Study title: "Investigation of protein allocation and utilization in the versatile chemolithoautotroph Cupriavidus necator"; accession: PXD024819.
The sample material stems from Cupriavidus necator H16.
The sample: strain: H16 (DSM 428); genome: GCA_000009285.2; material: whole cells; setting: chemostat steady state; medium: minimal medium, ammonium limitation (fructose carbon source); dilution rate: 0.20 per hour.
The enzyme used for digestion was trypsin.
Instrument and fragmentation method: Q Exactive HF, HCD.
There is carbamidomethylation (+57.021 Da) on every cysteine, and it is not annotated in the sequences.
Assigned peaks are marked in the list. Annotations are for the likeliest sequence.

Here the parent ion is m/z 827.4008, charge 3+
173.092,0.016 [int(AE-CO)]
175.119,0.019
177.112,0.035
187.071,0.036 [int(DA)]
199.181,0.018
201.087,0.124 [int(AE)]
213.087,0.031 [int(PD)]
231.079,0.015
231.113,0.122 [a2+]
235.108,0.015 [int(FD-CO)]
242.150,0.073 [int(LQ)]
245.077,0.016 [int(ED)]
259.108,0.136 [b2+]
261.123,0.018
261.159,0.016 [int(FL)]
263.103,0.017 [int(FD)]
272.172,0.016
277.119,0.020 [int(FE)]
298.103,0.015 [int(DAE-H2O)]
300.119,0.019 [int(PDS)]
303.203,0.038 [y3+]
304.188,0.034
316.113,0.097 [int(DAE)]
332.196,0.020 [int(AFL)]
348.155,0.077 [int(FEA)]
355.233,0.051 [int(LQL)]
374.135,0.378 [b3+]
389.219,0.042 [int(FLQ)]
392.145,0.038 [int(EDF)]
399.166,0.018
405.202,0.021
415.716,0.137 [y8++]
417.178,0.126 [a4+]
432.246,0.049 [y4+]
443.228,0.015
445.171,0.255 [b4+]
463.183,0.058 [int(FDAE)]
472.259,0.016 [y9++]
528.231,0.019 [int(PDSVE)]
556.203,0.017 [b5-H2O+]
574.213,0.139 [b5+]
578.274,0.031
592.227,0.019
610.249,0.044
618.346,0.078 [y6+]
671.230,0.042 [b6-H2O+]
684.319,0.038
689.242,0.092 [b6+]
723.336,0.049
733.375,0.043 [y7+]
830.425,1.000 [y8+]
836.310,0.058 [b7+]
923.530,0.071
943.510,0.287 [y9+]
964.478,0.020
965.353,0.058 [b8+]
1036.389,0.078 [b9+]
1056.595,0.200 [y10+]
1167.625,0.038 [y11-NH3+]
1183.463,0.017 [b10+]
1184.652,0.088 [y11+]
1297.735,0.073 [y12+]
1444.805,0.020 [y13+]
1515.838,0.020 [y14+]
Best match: [Gln->pyro-Glu]-QFDAEDFEAFLQLLPDSVEGVK (prob. 99%)
Mods: cyclisation to pyroglutamate on the N-terminus | Molecular formula: C114H166N24O38 | Error: +0.4 ppm | Backbone bonds with an ion: 17 of 21 | Protein: DUF72 domain-containing protein (H16_A0058, Q0KFL1) | Position in protein: 148-169 | Species: Cupriavidus necator | Precursor neutral mass: 2479.181 Da | Order taken from the database: Q1-F2, S17-V18, G20-K22